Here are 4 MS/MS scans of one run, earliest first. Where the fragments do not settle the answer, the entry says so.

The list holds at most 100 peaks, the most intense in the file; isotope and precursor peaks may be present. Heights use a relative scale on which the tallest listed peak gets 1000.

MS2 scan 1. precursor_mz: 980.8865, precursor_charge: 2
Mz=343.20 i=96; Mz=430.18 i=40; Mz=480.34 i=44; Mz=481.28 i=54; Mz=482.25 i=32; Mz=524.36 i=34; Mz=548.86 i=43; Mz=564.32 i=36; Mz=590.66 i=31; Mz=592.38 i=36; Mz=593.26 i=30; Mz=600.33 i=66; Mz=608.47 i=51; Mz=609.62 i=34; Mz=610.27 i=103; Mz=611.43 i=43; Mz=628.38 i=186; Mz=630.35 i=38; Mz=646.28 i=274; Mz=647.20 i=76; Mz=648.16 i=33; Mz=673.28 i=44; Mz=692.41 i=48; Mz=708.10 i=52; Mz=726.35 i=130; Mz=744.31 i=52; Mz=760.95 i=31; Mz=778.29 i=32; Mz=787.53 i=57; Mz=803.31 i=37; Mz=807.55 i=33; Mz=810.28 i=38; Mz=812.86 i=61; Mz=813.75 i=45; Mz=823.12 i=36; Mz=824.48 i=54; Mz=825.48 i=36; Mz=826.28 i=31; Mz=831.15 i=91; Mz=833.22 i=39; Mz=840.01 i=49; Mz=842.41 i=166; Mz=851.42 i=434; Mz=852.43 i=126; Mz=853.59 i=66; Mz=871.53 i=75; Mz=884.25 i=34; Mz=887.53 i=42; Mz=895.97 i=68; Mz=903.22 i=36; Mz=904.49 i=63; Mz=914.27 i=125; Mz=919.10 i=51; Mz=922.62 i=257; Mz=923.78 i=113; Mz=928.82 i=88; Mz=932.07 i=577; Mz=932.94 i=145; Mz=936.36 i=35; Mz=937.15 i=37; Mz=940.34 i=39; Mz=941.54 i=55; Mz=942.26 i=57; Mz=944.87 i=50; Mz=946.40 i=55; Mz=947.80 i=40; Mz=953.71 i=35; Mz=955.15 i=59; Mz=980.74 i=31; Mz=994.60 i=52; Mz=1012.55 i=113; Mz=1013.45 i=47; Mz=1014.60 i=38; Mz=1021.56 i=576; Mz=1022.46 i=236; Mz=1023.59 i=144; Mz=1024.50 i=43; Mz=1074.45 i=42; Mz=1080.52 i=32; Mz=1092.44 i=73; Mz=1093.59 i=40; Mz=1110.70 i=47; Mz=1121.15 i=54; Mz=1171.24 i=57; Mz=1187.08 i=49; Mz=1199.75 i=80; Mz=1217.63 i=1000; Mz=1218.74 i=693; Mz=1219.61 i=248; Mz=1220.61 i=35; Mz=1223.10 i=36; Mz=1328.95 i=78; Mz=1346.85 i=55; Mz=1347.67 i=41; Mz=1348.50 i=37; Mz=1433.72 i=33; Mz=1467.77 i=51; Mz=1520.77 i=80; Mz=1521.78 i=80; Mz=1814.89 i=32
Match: S[Phospho]DSASSEPVGIY[Phospho]QGFEK
Estimated probability: 40%
Alternatives: SDS[Phospho]ASSEPVGIY[Phospho]QGFEK, probability 40%; SDSAS[Phospho]SEPVGIY[Phospho]QGFEK, probability 15%
Localization is not certain.
Peak assignments under the best match:
y_10 1217.63
y_10 isotope 1218.74
prec-H3PO4(2+) 932.07
y_8 1021.56
y_6 851.42
b_7-H3PO4 646.28
y_8 isotope 1022.46
b_9-H3PO4 842.41
b_7-H2O 726.35
y_6 isotope 852.43
b_11-H3PO4 1012.55
b_4-H3PO4 343.20
y_15-H2O(2+) 831.15
y_10-H2O 1199.75
b_7-H3PO4 isotope 647.20
b_11-H2O 1092.44
y_7-H2O 946.40
b_7 744.31
y_5 608.47
b_11 1110.70
b_11-H3PO4 isotope 1013.45
y_4 480.34
b_5-H3PO4 430.18
b_11-H2O isotope 1093.59
b_9 940.34
y_12 1433.72
b_16 1814.89

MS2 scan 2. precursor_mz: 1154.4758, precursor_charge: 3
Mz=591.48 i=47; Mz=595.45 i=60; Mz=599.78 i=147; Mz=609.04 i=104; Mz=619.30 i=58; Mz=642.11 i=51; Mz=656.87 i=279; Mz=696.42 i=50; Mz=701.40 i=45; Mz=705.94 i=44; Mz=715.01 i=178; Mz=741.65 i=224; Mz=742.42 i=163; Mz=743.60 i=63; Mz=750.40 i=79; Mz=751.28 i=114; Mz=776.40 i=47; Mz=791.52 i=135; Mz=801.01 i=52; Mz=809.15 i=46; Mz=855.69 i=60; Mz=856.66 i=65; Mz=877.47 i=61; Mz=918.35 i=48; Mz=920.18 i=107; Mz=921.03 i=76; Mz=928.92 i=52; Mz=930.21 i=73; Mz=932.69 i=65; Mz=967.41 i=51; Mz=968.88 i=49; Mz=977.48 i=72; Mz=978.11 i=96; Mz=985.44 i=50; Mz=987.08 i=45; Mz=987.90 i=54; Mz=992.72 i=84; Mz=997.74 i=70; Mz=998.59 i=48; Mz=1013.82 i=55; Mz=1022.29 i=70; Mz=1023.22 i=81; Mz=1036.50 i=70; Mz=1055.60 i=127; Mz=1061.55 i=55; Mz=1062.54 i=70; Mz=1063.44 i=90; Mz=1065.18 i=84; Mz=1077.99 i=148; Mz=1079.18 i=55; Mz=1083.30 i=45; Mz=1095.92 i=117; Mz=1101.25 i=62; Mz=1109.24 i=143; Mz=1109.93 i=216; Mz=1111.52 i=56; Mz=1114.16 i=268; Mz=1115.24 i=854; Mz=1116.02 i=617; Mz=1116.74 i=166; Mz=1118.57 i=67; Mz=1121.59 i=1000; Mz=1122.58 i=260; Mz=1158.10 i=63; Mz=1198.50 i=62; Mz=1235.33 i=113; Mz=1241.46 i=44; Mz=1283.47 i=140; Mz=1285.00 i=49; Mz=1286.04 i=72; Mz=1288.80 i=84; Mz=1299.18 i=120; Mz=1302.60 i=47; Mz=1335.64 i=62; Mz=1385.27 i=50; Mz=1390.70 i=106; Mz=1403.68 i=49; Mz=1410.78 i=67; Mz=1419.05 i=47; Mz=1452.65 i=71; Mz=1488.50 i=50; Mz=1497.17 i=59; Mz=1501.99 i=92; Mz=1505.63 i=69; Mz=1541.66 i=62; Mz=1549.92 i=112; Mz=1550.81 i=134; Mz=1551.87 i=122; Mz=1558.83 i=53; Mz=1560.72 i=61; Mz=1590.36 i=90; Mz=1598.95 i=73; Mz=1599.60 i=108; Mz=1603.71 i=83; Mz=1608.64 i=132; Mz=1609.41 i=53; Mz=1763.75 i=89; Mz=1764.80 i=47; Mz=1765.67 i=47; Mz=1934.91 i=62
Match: C[+58.0055]GSGPVHISGQHLVAVEEDAES[+79.9663]EDEEEEDVK
Estimated probability: 85%
Alternatives: other, probability 15%
Peak assignments:
y_9 1121.59
y_22(2+) 1283.47
b_29(2+) 1608.64
b_15(2+) 751.28
b_29-H2O(2+) 1599.60
y_12-H3PO4 1390.70
y_26(2+) or b_28-H3PO4(2+) 1501.99
b_11-H2O 1063.44
y_15-H3PO4 1763.75
y_13 1603.71
b_20(2+) 1023.22
y_13-H3PO4 1505.63
y_7 877.47
y_5 619.30
b_16(2+) 801.01
y_17-H3PO4(2+) 967.41
y_12 1488.50
b_7 696.42
y_15-H3PO4 isotope 1764.80

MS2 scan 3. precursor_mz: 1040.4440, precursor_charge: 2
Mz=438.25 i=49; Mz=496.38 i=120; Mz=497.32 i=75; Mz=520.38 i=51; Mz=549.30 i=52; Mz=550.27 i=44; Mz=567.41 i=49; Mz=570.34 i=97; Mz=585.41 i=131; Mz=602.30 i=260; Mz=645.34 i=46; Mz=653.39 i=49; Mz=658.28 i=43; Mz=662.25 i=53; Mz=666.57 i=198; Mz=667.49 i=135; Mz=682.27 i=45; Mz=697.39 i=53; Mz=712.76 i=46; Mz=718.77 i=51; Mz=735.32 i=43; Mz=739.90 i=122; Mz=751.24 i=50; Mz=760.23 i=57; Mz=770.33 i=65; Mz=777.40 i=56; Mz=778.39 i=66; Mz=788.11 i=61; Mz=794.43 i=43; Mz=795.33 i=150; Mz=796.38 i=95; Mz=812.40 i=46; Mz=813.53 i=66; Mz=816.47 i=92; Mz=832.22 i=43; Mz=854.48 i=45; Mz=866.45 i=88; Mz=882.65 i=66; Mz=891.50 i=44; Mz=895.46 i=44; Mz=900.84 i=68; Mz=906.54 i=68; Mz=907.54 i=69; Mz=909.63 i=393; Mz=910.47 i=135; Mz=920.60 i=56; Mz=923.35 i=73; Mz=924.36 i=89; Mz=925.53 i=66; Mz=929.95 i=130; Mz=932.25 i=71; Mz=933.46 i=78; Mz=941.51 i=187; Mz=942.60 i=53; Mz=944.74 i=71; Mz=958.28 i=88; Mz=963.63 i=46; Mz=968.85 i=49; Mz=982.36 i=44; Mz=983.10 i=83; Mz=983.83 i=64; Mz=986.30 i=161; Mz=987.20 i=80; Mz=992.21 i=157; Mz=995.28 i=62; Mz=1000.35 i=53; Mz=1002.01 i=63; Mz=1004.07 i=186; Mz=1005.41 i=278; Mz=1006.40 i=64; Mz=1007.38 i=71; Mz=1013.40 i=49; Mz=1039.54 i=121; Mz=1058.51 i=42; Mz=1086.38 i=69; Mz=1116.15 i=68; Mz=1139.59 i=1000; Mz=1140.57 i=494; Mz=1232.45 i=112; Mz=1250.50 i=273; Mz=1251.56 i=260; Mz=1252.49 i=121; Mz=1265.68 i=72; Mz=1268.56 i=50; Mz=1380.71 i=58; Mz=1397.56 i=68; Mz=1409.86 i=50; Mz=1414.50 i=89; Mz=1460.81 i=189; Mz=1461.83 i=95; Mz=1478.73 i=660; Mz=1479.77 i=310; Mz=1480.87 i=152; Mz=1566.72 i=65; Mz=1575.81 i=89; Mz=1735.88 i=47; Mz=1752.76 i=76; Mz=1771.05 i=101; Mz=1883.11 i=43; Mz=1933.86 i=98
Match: DEENNPLETEY[Phospho]GLSVYK
Estimated probability: 98%
Chemical formula: C87H131N20O37P | Theoretical neutral mass: 2078.8722 Da
Peak assignments:
y_9 1139.59
y_12 1478.73
y_9 isotope 1140.57
y_7 909.63
y_12 isotope 1479.77
b_5 602.30
y_6 666.57
y_12-H2O 1460.81
b_8 941.51
b_7-NH3 795.33
y_7 isotope 910.47
b_5-NH3 585.41
y_12(2+) 739.90
y_4 496.38
b_16 1933.86
y_9(2+) 570.34
y_12-H2O isotope 1461.83
b_7-NH3 isotope 796.38
b_8-NH3 924.36
y_13-NH3 1575.81
b_11 1414.50
y_16(2+) 983.10
b_15-H2O 1752.76
b_11-NH3 1397.56
b_8-NH3 isotope 925.53
b_13-H2O 1566.72
b_8 isotope 942.60
y_10 1268.56
b_7 812.40
b_6-NH3 682.27
y_7-H2O 891.50
b_7-H2O 794.43

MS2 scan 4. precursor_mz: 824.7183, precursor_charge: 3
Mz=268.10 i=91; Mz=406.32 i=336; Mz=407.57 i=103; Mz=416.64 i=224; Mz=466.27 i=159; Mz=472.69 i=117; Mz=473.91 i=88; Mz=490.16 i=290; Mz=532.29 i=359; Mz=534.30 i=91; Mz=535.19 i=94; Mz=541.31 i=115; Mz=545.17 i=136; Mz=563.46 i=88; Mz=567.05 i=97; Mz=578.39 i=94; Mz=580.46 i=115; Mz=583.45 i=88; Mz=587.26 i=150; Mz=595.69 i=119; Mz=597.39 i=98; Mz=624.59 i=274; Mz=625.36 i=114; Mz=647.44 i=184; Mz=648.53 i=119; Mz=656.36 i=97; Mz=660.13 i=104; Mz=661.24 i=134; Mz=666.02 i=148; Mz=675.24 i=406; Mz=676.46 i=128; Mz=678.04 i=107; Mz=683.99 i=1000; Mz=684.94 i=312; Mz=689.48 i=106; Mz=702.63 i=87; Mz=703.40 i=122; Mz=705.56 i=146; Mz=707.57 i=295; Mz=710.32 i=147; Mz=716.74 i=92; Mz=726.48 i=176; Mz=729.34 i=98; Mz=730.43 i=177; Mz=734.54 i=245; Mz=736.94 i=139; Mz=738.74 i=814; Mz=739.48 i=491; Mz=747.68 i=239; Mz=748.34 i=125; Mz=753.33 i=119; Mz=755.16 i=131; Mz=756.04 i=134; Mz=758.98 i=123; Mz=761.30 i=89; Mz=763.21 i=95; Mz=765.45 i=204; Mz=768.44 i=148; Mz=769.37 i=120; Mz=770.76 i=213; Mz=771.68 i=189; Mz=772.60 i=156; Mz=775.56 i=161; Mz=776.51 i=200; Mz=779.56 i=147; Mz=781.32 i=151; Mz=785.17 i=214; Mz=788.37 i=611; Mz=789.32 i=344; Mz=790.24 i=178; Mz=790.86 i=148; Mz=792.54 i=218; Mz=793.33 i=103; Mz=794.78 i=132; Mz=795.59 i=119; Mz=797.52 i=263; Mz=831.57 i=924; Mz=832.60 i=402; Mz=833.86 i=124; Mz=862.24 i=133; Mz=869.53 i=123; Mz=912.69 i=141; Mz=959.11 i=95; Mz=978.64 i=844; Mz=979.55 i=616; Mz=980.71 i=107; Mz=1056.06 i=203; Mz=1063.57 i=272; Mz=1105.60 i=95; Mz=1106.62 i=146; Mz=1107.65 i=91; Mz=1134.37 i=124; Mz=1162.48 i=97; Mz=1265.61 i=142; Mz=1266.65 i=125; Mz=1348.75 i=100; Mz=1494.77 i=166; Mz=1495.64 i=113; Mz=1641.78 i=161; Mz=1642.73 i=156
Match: TPQGPPEIY[Phospho]SDTQFPSLQSTAK
Estimated probability: 90%
Alternatives: T[Phospho]PQGPPEIYSDTQFPSLQSTAK, probability 10%
Localization is not certain.
Chemical formula: C106H163N26O40P | Theoretical neutral mass: 2471.1258 Da
Peak assignments under the best match:
b_12(2+) 683.99
y_8 831.57
y_9 978.64
y_9 isotope 979.55
y_8 isotope 832.60
b_9(2+) 532.29
y_4 406.32
b_7 707.57
b_9 1063.57
y_7 734.54
a_8 792.54
y_6 647.44
b_13 1494.77
b_14 1641.78
b_14 isotope 1642.73
y_13(2+) 705.56
y_10 1106.62
b_11 1265.61
b_11 isotope 1266.65
b_13 isotope 1495.64
b_6 578.39
y_10 isotope 1107.65
y_5 534.30

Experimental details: This one is from Homo sapiens. The study identifies direct substrates of the tyrosine phosphatase SHP2 (PTPN11) by combining three phosphoproteomic experiments in SHP2-knockout HEK293 cells re-expressing wild-type or substrate-trapping (C459S/D425A) SHP2 after EGF stimulation. The experiments are pull-down of the trapping mutant complex, global phosphotyrosine profiling, and an in vitro dephosphorylation assay of vanadate-released trapped substrates. DOK1 pull-downs were used for validation. EGF-stimulated HEK293 cells; tryptic digestion; phosphopeptides enriched by PolyMAC after immunoprecipitation, or by PT66 pY antibody plus PolyMAC for global analysis; LC-MS/MS on LTQ Orbitrap Velos; Proteome Discoverer 2.2. The sample: strain: HEK293 SHP2 knockout; material: cells; genotype: wild-type SHP2; treatment: EGF; extract: global, PT66 phosphotyrosine antibody and PolyMAC enrichment. Enzyme used for proteolysis: trypsin. The spectra come from LTQ Orbitrap Velos, and fragmentation was by CID. MS2 resolution: low (0.5 m/z tolerance).